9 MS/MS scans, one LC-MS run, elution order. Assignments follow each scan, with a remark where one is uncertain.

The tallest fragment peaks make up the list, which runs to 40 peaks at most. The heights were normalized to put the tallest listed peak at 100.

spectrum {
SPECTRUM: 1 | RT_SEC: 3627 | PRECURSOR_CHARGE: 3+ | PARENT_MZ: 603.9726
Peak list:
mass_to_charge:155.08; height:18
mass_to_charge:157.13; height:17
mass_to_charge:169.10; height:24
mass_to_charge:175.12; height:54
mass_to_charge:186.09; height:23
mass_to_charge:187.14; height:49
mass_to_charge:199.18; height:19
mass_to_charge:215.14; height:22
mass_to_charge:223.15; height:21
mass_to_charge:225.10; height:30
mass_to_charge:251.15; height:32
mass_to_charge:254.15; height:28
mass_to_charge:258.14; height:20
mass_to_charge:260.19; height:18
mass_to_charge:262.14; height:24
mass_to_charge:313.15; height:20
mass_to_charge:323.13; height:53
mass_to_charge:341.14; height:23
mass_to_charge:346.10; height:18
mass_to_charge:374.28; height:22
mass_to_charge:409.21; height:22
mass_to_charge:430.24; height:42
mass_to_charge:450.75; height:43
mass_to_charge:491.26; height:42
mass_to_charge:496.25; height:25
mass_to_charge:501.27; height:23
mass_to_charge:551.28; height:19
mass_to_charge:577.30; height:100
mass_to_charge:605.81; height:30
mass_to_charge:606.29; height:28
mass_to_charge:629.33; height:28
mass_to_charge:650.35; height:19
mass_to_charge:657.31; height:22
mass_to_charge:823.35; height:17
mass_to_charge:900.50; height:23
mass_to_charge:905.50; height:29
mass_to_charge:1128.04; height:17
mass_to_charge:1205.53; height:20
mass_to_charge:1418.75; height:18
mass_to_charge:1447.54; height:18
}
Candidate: QGATLESM(+15.99)ASLKPAFDK (90%)
Interpreted peaks:
262.14	y2 +DK
409.21	y3 +F
577.30	y5 +PA
905.50	y8 +SLK
605.81	y11++ +SM(+15.99)A
186.09	b2 +QG
341.14	b4-NH3

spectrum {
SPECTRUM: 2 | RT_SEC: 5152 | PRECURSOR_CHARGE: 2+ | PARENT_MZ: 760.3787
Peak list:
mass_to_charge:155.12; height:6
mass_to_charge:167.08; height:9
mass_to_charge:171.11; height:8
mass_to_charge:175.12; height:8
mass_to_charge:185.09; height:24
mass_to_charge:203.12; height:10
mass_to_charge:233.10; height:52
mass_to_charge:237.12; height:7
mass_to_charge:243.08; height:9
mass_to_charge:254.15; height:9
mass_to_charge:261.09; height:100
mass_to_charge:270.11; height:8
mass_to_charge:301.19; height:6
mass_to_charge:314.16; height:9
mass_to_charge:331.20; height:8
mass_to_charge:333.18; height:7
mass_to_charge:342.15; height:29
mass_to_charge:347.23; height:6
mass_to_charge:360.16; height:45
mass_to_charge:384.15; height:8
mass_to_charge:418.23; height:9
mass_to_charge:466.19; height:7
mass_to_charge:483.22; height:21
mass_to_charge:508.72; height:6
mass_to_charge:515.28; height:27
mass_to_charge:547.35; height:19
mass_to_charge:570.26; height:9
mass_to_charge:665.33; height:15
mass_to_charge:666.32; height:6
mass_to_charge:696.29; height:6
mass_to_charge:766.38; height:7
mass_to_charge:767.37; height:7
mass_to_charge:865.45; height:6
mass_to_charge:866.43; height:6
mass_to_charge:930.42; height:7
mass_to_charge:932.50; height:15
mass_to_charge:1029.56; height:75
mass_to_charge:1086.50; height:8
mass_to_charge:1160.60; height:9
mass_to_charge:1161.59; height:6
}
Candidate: EMVMPGDNVSITVK (90%)
Interpreted peaks:
347.23	y3 +TVK
547.35	y5 +SI
932.50	y9
1029.56	y10 +P
515.28	y10++
1160.60	y11 +M
261.09	b2 +EM
360.16	b3 +V
243.08	b2-H2O
342.15	b3-H2O
233.10	a2
270.11	int(PGD)
384.15	int(PGDN)
483.22	int(PGDNV)
570.26	int(PGDNVS)
Looks chimeric with: GLTYGVDSYFSPSK/2 at m/z 760.87, with b2 171.11, y3 331.20, y4 418.23, y8 930.42, y10 1086.50

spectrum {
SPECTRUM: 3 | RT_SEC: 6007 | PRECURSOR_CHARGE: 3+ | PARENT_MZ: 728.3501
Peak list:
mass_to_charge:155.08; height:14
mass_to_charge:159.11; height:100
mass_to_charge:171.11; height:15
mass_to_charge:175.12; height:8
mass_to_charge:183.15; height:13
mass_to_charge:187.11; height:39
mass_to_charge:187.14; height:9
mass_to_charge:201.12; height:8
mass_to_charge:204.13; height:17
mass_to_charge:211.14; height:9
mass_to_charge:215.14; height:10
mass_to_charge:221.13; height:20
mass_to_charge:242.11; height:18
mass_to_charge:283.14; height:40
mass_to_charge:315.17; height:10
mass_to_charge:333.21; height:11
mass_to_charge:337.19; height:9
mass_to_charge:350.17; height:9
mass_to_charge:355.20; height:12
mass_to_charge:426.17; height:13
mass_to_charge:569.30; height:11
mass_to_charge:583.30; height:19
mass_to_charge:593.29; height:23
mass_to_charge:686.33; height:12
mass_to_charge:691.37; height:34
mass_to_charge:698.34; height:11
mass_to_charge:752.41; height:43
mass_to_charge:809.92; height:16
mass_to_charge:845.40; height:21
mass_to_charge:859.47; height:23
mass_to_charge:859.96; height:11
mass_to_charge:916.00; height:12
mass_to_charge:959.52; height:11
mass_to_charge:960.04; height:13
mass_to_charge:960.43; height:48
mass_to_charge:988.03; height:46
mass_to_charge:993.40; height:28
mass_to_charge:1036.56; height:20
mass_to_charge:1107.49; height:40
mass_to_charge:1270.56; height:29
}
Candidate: GITFDTGGISLKPGEGMDEMK (60%)
Interpreted peaks:
993.40	y9
171.11	b2 +GI
Looks chimeric with: SVYFDFDSYSVK/2 at m/z 728.84, with b2 187.11, y3 333.21, b3 350.17, y5 583.30, y6 698.34, y7 845.40, y8 960.43, y9 1107.49, y10 1270.56

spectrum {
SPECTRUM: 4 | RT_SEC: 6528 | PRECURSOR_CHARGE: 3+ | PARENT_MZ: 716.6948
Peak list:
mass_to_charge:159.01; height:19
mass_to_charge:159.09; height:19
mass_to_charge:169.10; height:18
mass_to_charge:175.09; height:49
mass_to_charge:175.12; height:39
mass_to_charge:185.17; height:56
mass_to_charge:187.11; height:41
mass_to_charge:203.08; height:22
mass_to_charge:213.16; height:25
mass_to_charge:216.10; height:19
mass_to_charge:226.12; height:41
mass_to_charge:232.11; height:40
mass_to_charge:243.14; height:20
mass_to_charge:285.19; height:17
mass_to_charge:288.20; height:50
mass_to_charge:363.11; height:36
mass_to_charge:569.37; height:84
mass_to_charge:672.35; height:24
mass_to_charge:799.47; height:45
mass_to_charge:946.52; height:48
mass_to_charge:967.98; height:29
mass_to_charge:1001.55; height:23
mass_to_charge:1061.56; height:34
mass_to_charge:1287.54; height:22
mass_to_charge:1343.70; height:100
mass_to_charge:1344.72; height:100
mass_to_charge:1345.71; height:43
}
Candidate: MAC(+57.02)VTNKPWNFTEPLLAR (90%)
Interpreted peaks:
175.12	y1 +R
569.37	y5
285.19	y5++
799.47	y7 +TE
946.52	y8 +F
1343.70	y11 +PWN
672.35	y11++
203.08	b2 +MA
363.11	b3 +C(+57.02)
175.09	a2
243.14	int(NK)
159.09	immonium W

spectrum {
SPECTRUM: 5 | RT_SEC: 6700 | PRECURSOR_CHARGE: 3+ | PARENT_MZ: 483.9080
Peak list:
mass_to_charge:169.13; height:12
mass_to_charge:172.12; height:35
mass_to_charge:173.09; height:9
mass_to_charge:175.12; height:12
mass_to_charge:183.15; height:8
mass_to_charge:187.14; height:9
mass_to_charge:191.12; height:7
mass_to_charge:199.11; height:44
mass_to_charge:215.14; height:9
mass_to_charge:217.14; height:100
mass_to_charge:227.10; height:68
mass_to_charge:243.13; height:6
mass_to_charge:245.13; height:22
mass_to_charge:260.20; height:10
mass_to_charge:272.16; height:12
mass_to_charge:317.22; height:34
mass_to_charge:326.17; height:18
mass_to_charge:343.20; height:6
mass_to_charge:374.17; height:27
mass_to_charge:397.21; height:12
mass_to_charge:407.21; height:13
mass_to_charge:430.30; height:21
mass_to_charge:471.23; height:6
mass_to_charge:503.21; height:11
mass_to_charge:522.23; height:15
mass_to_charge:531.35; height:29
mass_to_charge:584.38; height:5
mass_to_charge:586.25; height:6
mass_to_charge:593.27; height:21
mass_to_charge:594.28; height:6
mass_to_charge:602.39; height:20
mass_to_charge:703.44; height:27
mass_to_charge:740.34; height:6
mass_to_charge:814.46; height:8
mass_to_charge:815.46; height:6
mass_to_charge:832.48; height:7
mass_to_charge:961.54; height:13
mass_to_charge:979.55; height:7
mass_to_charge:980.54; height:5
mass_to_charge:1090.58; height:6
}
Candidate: LEAPLDAFADTMR (90%)
Interpreted peaks:
175.12	y1 +R
407.21	y3 +TM
522.23	y4 +D
593.27	y5 +A
740.34	y6 +F
243.13	b2 +LE
215.14	a2
Looks chimeric with: MLPEFETATLGLK/3 at m/z 483.93, with b2 245.13, y2 260.20, y3 317.22, y4 430.30, y5 531.35, y6 602.39, y7 703.44, y8 832.48, y9 979.55

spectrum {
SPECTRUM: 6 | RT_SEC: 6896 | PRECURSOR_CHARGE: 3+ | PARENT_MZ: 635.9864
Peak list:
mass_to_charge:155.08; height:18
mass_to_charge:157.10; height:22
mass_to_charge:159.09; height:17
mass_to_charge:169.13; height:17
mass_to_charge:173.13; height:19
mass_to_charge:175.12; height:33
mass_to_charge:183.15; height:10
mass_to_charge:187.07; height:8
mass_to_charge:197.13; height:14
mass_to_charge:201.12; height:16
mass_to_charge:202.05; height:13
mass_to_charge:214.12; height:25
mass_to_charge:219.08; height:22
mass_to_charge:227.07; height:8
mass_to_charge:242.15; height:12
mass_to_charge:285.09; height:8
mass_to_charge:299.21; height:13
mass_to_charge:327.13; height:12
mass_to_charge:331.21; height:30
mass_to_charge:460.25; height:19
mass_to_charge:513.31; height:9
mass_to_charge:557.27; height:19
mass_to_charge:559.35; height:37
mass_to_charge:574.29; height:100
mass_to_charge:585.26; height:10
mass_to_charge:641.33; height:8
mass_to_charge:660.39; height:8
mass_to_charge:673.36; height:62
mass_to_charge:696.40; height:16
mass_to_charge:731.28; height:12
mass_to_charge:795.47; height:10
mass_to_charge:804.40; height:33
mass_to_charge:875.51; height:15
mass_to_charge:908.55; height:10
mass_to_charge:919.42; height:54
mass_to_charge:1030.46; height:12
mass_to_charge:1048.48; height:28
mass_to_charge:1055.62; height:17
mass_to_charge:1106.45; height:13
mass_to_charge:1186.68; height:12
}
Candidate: AM(+15.99)GEDSLMFLVHPTLTK (90%)
Interpreted peaks:
559.35	y5
696.40	y6 +H
795.47	y7 +V
908.55	y8 +L
1055.62	y9 +F
1186.68	y10 +M
219.08	b2 +AM(+15.99)
155.08	b2-CH4SO

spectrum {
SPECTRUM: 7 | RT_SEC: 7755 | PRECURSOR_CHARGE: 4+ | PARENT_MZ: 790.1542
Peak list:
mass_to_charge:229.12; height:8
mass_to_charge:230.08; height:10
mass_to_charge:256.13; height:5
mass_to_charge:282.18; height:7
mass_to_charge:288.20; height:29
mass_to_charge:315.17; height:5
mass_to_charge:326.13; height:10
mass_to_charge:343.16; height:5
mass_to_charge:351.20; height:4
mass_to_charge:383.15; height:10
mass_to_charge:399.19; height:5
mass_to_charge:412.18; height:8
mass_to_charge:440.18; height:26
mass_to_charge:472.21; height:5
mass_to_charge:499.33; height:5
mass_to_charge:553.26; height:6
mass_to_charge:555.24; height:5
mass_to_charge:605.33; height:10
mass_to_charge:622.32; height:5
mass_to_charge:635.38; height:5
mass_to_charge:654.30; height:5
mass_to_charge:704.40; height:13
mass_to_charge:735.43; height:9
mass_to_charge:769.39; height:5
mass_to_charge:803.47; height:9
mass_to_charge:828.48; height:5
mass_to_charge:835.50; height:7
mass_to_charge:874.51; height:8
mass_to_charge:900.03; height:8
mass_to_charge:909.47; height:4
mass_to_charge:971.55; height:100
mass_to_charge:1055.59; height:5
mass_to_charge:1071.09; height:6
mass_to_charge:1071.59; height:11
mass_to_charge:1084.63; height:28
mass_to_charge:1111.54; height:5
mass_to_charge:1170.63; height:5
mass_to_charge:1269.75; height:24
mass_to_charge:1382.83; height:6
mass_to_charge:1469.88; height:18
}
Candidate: TPGITVRPIIM(+15.99)LDEEHEVNEVFFDNVK (60%)
Interpreted peaks:
622.32	y5
769.39	y6 +F
1111.54	y9 +NEV
256.13	b3 +TPG
351.20	b4-H2O

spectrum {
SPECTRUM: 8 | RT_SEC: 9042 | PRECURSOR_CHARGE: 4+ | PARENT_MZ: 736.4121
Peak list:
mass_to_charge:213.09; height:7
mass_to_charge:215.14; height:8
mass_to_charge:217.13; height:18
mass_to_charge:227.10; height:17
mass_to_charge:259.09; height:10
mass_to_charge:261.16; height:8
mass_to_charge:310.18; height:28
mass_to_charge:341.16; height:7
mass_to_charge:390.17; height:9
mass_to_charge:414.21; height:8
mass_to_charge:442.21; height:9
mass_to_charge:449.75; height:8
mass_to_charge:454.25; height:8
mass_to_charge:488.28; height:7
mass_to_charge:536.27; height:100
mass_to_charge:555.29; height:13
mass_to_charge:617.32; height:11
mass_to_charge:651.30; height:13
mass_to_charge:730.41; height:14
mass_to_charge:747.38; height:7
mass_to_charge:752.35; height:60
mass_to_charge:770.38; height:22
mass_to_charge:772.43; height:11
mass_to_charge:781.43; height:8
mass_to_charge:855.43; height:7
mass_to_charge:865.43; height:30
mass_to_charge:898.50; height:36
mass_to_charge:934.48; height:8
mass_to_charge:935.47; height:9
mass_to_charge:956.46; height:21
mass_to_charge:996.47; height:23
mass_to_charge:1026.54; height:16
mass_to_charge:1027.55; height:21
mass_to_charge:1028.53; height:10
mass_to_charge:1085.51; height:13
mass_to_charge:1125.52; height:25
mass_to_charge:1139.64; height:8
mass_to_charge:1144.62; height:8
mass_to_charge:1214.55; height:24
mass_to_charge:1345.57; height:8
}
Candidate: KLAEVIEGADIFLGLSAAGVLKPEM(+15.99)VQK (60%)
Interpreted peaks:
747.38	y6
1144.62	y10
772.43	y15++
1026.54	b10
1139.64	b11 +I
Looks chimeric with: TPGWISQWEEMITDPEYK/3 at m/z 737.34, with y2 310.18, b4 442.21, y4 536.27, b5 555.29, y5 651.30, b7 770.38, y7 865.43, b8 956.46, y8 996.47, y9 1125.52, b10 1214.55

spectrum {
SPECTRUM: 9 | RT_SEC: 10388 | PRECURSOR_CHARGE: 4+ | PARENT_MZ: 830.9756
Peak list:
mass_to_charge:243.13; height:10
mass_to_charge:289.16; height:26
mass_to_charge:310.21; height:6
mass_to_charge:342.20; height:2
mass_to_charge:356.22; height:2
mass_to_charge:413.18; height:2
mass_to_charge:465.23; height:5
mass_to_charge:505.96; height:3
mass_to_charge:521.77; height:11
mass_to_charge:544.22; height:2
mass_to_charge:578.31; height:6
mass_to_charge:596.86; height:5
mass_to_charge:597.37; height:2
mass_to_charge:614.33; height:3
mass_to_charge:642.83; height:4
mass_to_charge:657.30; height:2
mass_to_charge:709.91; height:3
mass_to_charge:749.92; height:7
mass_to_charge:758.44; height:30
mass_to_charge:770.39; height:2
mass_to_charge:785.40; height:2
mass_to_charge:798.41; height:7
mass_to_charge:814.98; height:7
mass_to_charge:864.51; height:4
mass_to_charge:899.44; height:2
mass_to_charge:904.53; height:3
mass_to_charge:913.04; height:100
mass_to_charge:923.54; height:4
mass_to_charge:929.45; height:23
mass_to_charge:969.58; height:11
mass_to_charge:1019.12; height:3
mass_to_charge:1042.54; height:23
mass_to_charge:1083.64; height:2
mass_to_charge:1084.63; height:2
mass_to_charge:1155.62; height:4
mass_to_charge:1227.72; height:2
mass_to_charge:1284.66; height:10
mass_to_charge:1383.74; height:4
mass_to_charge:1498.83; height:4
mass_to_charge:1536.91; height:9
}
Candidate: SGIKPEWMILEVLPVLPPELRPLVPLDGGR (99%)
Interpreted peaks:
289.16	y3 +GGR
614.33	y6 +PLD
923.54	y9 +PLV
596.86	y11++ +LR
709.91	y13++ +PE
758.44	y14++ +P
505.96	y14+++
814.98	y15++ +L
864.51	y16++ +V
913.04	y17++ +P
969.58	y18++ +L
1019.12	y19++ +V
1083.64	y20++ +E
798.41	b7
929.45	b8 +M
465.23	b8++
1042.54	b9 +I
521.77	b9++
1155.62	b10 +L
578.31	b10++
1284.66	b11 +E
642.83	b11++
1383.74	b12 +V
1498.83	y14-NH3
749.92	y14-NH3++
243.13	int(LE)
310.21	int(VLP)
342.20	int(LEV)
356.22	int(ILE)
413.18	int(PEW)
544.22	int(PEWM)
657.30	int(PEWMI)
770.39	int(PEWMIL)

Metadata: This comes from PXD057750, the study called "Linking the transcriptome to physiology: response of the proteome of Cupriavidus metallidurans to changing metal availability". The sample derives from Cupriavidus metallidurans CH34. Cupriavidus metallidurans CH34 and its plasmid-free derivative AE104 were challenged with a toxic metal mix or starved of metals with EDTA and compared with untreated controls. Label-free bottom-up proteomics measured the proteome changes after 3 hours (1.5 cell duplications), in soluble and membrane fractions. Sample details: medium: Tris-buffered mineral salt medium with sodium gluconate. The digestion used trypsin. Instrument: Orbitrap Exploris 480; fragmentation: HCD.